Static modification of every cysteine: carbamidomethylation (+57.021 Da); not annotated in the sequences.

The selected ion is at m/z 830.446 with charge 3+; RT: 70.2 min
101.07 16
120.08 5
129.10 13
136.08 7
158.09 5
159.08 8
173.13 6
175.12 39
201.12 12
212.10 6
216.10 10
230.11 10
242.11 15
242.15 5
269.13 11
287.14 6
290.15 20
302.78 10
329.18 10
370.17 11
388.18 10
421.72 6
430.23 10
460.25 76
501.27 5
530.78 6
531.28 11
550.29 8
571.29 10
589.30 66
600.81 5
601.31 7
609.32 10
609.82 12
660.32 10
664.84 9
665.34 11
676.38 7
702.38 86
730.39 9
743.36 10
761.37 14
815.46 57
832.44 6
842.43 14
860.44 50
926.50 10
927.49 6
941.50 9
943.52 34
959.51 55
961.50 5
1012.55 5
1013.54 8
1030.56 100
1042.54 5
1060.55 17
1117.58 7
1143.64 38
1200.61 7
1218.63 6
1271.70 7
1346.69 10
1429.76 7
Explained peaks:
y1: 175.12
y2: 290.15
y4: 460.25
y5: 589.30
y6: 702.38
y7: 815.46
y8: 943.52
y9: 1030.56
y10: 1143.64
y11: 1271.70
y13: 1429.76
b4: 430.23
b5: 531.28
b6: 660.32
b7: 761.37
b8: 860.44
b9: 959.51
b10: 1060.55
b10²⁺: 530.78
b11: 1117.58
b12: 1218.63
b13: 1346.69
b14²⁺: 730.39
y1-NH3: 158.09
y5-H2O: 571.29
y8-NH3: 926.50
y9-H2O: 1012.55
b7-H2O: 743.36
b8-H2O: 842.43
b8-H2O²⁺: 421.72
b9-H2O: 941.50
b10-H2O: 1042.54
b11-H2O²⁺: 550.29
b12-H2O: 1200.61
b12-H2O²⁺: 600.81
b13-H2O²⁺: 664.84
a8: 832.44
internal TG: 159.08
internal VT-CO: 173.13
internal VT: 201.12
internal TQ-H2O: 212.10
internal SQ: 216.10
internal TQ: 230.11
internal QL: 242.15
internal GTQ-H2O: 269.13
internal GTQ: 287.14
internal QLS: 329.18
internal TGTQ: 388.18
imm(Q): 101.07
b12-H2O²⁺ isotope: 601.31
b13-H2O²⁺ isotope: 665.34
ID: KSDVTETVVTGTQLSQLIEGLDR 0.99
Modified residues: none | Monoisotopic mass: 2488.3021 Da | Share of listed intensity explained: 89% | Backbone bonds with an ion: 18 of 22 | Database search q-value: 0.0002 | Source protein: Neogenin (Neo1, P97603) | Location: 648-670 | Species: Rattus norvegicus | Precursor neutral mass: 2488.316 Da

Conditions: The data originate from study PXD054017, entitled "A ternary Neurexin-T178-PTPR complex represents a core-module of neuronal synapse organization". Species listed for the study: Mus musculus and Rattus norvegicus. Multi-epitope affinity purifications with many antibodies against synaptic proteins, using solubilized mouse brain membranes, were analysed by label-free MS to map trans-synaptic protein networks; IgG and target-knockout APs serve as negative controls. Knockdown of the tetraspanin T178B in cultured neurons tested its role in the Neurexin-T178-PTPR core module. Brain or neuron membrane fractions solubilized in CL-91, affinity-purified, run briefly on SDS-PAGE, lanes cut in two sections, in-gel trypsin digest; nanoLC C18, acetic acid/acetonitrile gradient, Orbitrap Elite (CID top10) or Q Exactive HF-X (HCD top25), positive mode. The proteins underwent trypsin digestion. Fragmentation used: HCD.